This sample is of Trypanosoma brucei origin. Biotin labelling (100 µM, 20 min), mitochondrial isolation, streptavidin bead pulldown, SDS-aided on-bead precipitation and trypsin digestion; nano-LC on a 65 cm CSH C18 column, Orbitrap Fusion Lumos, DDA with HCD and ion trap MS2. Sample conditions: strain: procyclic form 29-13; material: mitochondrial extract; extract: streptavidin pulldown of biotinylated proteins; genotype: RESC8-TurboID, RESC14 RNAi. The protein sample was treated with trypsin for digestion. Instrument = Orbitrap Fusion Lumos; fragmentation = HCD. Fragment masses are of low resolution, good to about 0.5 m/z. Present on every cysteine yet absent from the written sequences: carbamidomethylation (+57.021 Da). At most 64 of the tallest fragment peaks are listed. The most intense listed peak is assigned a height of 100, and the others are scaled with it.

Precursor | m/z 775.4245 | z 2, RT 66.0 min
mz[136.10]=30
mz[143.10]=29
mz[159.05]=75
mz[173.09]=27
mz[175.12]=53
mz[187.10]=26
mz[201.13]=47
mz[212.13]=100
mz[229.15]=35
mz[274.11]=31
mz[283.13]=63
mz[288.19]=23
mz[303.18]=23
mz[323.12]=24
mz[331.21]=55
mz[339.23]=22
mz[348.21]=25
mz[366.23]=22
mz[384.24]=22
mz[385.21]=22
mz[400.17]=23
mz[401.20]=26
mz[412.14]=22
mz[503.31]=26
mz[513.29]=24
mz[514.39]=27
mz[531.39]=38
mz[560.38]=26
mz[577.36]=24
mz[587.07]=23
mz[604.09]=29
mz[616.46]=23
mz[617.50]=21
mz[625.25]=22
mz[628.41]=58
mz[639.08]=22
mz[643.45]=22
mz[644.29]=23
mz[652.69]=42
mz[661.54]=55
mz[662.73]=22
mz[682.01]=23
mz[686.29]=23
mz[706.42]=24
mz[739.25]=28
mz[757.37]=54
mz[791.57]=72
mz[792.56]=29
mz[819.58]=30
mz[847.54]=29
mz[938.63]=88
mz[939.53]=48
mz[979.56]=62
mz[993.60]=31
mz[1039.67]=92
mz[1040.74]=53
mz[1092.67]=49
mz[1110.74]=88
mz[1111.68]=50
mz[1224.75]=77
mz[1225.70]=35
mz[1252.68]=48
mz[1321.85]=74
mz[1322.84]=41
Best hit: VEPNATFYNLLIR
Confidence: 99%
Also possible: none
PTMs: none; Calculated monoisotopic mass: 1548.8300 Da; Precursor mass error: +2.8 ppm; Matched intensity: 45%; Cleavages seen: 10 of 12; Organism: Trypanosoma brucei; Measured neutral mass: 1548.834 Da; Order not fixed by the main ion series: V1-E2
Marked peaks:
136.10	immonium Y
175.12	y1+
201.13	a2+
229.15	b2+
288.19	y2+
384.24	y3-NH3+
514.39	y4+
604.09	y10-H2O++
628.41	y5+
661.54	y11++
791.57	y6+
792.56	y6+ iso1
938.63	y7+
939.53	y7+ iso1
1039.67	y8+
1040.74	y8+ iso1
1110.74	y9+
1111.68	y9+ iso1
1224.75	y10+
1225.70	y10+ iso1
1321.85	y11+
1322.84	y11+ iso1